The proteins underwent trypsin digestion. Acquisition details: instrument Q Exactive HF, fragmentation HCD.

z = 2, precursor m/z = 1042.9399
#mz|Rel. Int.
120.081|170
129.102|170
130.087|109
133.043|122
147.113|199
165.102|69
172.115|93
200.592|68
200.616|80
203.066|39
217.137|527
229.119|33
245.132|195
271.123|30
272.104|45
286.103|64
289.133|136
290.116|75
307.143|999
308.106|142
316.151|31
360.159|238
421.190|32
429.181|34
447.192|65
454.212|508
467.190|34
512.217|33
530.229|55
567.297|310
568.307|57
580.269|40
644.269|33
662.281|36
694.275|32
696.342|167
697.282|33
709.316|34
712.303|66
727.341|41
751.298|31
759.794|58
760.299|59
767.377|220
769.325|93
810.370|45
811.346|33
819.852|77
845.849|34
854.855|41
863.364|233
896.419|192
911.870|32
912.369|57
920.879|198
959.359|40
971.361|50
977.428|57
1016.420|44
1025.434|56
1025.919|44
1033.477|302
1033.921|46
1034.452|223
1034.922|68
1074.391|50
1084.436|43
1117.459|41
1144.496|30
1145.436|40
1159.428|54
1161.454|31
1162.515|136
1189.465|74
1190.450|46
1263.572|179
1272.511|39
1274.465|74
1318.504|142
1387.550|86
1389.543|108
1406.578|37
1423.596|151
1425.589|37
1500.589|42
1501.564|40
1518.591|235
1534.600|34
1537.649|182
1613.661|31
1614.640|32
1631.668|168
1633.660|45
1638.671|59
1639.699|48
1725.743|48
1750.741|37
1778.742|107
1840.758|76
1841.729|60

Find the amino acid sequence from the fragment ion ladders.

Since the precursor at m/z 1042.9399 has charge 2+, its neutral mass is 2083.865 Da.

y series read C-terminus first; origin at water plus a proton (19.018):
y1 147.113: +128.095 = K
y2 307.143: +160.030 = C(+57.02)
y3 454.212: +147.069 = F
y4 567.297: +113.085 = L/I
y5 696.342: +129.045 = E
y6 767.377: +71.035 = A
y7 896.419: +129.042 = E
y8 1033.477: +137.058 = H
y9 1162.515: +129.038 = E
y10 1263.572: +101.057 = T
y11 1423.596: +160.024 = C(+57.02)
y12 1537.649: +114.053 = N
y 1840.758: +303.109 = unidentified residues
Delta mass, final y ion to intact peptide (MH+): 244.11 = a gap that could be F + P, or L/I + M

b series from the N-terminal end, starting value H+ (1.007):
b2 245.132: +244.125 = a gap that could be F + P, or L/I + M
b3 360.159: +115.027 = D
b4 447.192: +87.033 = S
b6 662.281: +215.089 = a gap that could be N + T, or Q + S
b 1189.465: +527.184 = unidentified residues
b 1318.504: +129.039 = E
b 1389.543: +71.039 = A
b 1518.591: +129.048 = E
b 1631.668: +113.077 = L/I
b 1778.742: +147.074 = F
The last b ion falls 288.12 short of MH+ minus water, which corresponds to a gap that could be C(+57.02) + K

Across the two ladders, b 447.192 to the complement of y 1537.649: 101.04 = T

Partial sequence: [gap 244.125]DSTNC[Carbamidomethyl]TEHEAELFC[Carbamidomethyl]K. Each L may be isoleucine.

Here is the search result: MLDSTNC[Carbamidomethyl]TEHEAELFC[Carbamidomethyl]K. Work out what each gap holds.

244.125 = ML (calculated 244.125)
Calculated mass 2083.865 Da; observed 2083.865 Da.

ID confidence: 0.99
Annotation: y1 (147.113) | y2 (307.143) | y3 (454.212) | y4 (567.297) | y5 (696.342) | y6 (767.377) | y7 (896.419) | y8 (1033.477) | y9 (1162.515) | y10 (1263.572) | y11 (1423.596) | y11^2+ (712.303) | y12 (1537.649) | y12^2+ (769.325) | y13^2+ (819.852) | y14^2+ (863.364) | y15 (1840.758) | y15^2+ (920.879) | y16^2+ (977.428) | b2 (245.132) | b3 (360.159) | b4 (447.192) | b6 (662.281) | b10 (1189.465) | b11 (1318.504) | b12 (1389.543) | b13 (1518.591) | b13^2+ (759.794) | b14 (1631.668) | b15 (1778.742) | y1-18 (129.102) | y1-17 (130.087) | y2-18 (289.133) | y2-17 (290.116) | y11-17 (1406.578) | y14-17^2+ (854.855) | y15-18^2+ (911.870) | y15-17^2+ (912.369) | b4-18 (429.181) | b5-18 (530.229) | b6-18 (644.269) | b13-18 (1500.589) | b13-17 (1501.564) | b14-18 (1613.661) | b14-17 (1614.640) | a2 (217.137) | a15 (1750.741) | internal DS (203.066) | internal LD (229.119) | internal FC[Carbamidomethyl] (308.106) | internal LDS (316.151) | internal LFC[Carbamidomethyl] (421.190) | internal EHEA (467.190) | Imm-F (120.081) | Imm-C(cam) (133.043) | b13^2+ 13C (760.299)